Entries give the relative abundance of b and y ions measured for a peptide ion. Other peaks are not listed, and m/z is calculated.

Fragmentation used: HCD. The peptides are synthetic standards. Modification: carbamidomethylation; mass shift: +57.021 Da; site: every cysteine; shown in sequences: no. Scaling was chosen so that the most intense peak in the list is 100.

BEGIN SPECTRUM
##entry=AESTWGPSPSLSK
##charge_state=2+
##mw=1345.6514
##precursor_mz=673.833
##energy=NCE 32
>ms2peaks
[147.113, 4] = y1
[201.087, 43] = b2
[234.145, 12] = y2
[288.119, 7] = b3
[347.229, 5] = y3
[358.203, 4] = y7^2
[389.167, 4] = b4
[434.261, 2] = y4
[479.753, 5] = y9^2
[531.314, 44] = y5
[575.246, 1] = b5
[618.346, 6] = y6
[715.398, 47] = y7
[772.420, 100] = y8
[958.499, 33] = y9
[1059.547, 7] = y10
[1146.579, 12] = y11
END SPECTRUM

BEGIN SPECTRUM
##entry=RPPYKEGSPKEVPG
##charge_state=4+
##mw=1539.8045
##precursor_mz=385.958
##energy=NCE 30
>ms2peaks
[173.092, 73] = y2
[254.161, 25] = b2
[351.214, 7] = b3
[386.211, 100] = b6^2
[414.722, 12] = b7^2
[423.891, 23] = b11^3
[456.914, 52] = b12^3
[458.238, 10] = b8^2
[506.764, 22] = b9^2
[514.277, 50] = b4
[570.812, 46] = b10^2
[635.333, 53] = b11^2
[642.372, 20] = b5
[771.415, 6] = b6
[915.468, 12] = b8
END SPECTRUM

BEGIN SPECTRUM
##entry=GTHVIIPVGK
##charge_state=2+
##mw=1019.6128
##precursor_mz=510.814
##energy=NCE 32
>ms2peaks
[147.113, 11] = y1
[159.076, 1] = b2
[204.134, 47] = y2
[296.135, 61] = b3
[303.203, 5] = y3
[359.716, 9] = b7^2
[395.204, 31] = b4
[400.255, 100] = y4
[431.779, 55] = y8^2
[482.303, 3] = y9^2
[508.288, 13] = b5
[513.340, 14] = y5
[621.372, 20] = b6
[626.424, 48] = y6
[718.425, 2] = b7
[725.492, 23] = y7
[817.493, 4] = b8
[862.551, 2] = y8
[874.515, 1] = b9
END SPECTRUM

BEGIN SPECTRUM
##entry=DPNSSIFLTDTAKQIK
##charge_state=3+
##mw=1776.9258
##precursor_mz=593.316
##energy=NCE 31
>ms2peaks
[147.113, 30] = y1
[213.087, 30] = b2
[260.197, 10] = y2
[294.197, 2] = y5^2
[327.130, 15] = b3
[344.721, 20] = y6^2
[388.255, 11] = y3
[402.235, 10] = y7^2
[414.162, 16] = b4
[452.759, 42] = y8^2
[501.194, 6] = b5
[509.301, 41] = y9^2
[516.350, 15] = y4
[582.835, 100] = y10^2
[587.388, 13] = y5
[614.278, 9] = b6
[639.377, 33] = y11^2
[682.893, 33] = y12^2
[688.435, 25] = y6
[726.409, 38] = y13^2
[761.346, 15] = b7
[783.430, 33] = y14^2
[803.462, 38] = y7
[831.957, 1] = y15^2
[874.430, 4] = b8
[904.510, 62] = y8
[1017.594, 23] = y9
[1164.662, 21] = y10
[1277.746, 2] = y11
END SPECTRUM

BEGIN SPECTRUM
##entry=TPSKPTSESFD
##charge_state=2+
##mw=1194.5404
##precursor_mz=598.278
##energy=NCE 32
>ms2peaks
[134.045, 24] = y1
[199.108, 41] = b2
[281.113, 100] = y2
[286.140, 10] = b3
[350.187, 2] = b7^2
[368.145, 14] = y3
[414.235, 28] = b4
[414.709, 9] = b8^2
[458.225, 40] = b9^2
[511.287, 4] = b5
[531.759, 5] = b10^2
[547.754, 37] = y10^2
[584.220, 3] = y5
[699.367, 15] = b7
[782.320, 22] = y7
[828.410, 31] = b8
[910.415, 7] = y8
[915.442, 92] = b9
[997.447, 26] = y9
[1062.510, 5] = b10
[1094.500, 6] = y10
END SPECTRUM

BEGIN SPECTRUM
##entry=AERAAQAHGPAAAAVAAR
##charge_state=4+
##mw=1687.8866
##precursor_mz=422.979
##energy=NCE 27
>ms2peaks
[159.100, 2] = y3^2
[175.119, 15] = y1
[208.634, 8] = y4^2
[244.153, 2] = y5^2
[246.156, 17] = y2
[317.193, 88] = y3
[416.262, 50] = y4
[418.212, 6] = b8^2
[446.723, 17] = b9^2
[487.299, 29] = y5
[495.249, 5] = b10^2
[530.768, 51] = b11^2
[558.336, 5] = y6
[566.286, 95] = b12^2
[601.805, 100] = b13^2
[627.321, 2] = b6
[637.323, 58] = b14^2
[686.858, 2] = b15^2
[698.358, 3] = b7
[835.417, 7] = b8
[892.438, 3] = b9
END SPECTRUM

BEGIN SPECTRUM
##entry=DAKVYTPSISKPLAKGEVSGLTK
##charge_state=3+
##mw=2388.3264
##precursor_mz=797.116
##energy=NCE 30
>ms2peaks
[147.113, 12] = y1
[187.071, 2] = b2
[248.160, 15] = y2
[315.166, 29] = b3
[361.245, 2] = y3
[414.235, 67] = b4
[418.266, 4] = y4
[495.285, 4] = y10^2
[505.298, 8] = y5
[577.298, 15] = b5
[600.353, 29] = y12^2
[604.366, 6] = y6
[644.351, 3] = b12^2
[664.401, 4] = y13^2
[678.346, 15] = b6
[707.917, 7] = y14^2
[733.409, 4] = y7
[736.411, 3] = b14^2
[764.459, 7] = y15^2
[775.398, 3] = b7
[790.430, 23] = y8
[800.459, 4] = b15^2
[807.975, 6] = y16^2
[856.501, 100] = y17^2
[862.430, 4] = b8
[907.025, 43] = y18^2
[918.525, 14] = y9
[975.515, 4] = b9
[988.557, 75] = y19^2
[989.563, 32] = y10
[1038.091, 42] = y20^2
[1102.647, 7] = y11
[1199.699, 50] = y12
[1414.826, 6] = y14
END SPECTRUM